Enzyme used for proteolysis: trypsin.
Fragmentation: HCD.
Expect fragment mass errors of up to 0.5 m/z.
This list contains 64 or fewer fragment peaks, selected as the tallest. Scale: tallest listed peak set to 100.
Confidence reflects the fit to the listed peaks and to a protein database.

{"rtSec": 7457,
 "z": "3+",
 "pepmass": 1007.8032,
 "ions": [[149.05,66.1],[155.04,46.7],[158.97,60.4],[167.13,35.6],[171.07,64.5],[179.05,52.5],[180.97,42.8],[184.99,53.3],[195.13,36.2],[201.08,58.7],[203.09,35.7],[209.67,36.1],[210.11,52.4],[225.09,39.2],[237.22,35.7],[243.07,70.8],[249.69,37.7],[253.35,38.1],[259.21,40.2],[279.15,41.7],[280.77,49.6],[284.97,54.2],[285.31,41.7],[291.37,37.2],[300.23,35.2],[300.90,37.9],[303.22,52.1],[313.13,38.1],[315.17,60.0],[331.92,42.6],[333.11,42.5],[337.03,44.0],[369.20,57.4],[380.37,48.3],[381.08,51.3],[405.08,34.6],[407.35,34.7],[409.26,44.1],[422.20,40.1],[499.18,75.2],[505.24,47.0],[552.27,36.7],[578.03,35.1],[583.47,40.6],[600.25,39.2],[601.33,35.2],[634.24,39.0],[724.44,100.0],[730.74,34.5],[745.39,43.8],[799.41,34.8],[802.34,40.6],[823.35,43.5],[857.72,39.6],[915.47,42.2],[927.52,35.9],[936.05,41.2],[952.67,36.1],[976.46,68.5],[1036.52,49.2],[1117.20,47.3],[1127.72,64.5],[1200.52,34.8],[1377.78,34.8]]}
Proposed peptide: not identified